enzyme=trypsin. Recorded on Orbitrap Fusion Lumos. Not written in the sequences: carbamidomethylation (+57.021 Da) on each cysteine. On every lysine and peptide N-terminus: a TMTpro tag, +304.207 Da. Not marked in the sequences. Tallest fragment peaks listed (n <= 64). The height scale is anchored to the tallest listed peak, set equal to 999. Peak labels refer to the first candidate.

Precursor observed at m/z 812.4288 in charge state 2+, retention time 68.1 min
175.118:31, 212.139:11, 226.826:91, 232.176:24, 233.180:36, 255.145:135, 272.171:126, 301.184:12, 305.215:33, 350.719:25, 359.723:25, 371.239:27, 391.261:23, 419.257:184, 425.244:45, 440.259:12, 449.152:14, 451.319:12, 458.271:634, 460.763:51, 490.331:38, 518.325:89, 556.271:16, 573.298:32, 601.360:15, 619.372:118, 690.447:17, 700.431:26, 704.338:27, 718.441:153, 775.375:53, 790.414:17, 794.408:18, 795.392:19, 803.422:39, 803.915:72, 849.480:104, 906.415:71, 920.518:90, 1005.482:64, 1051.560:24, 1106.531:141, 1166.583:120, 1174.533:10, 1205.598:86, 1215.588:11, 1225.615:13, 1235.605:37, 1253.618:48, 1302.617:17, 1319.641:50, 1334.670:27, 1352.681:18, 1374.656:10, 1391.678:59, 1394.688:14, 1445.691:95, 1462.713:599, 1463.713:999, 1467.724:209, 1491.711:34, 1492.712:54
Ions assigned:
175.118  y1+
255.145  y2-NH3+
272.171  y2+
305.215  whole tag
371.239  y3+
391.261  a1+
419.257  b1+
440.259  y4-H2O+
449.152  internal-MAMD
458.271  y4+
490.331  a2+
518.325  b2+
556.271  y5-NH3+
573.298  y5+
601.360  b3-H2O+
619.372  b3+
690.447  a4+
700.431  b4-H2O+
704.338  y6+
718.441  b4+
775.375  y7+
803.422  precursor-H2O++
803.915  precursor-NH3++
849.480  b5+
906.415  y8+
920.518  b6+
1005.482  y9+
1051.560  b7+
1106.531  y10+
1166.583  b8+
1205.598  y11+
1225.615  a9+
1235.605  b9-H2O+
1253.618  b9+
1334.670  b10-H2O+
1352.681  b10+
Candidates:
#1 NVTVMAMDSVPR (confidence 0.99)
Molecular formula: C62[13C]7H119N17[15N]2O21S2 | Theoretical neutral mass: 1622.8445 Da | Error: -0.9 ppm | Share of listed intensity explained: 52% | Backbone bonds with an ion: 11 of 11 | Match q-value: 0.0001 | Residues whose order the peaks leave open: none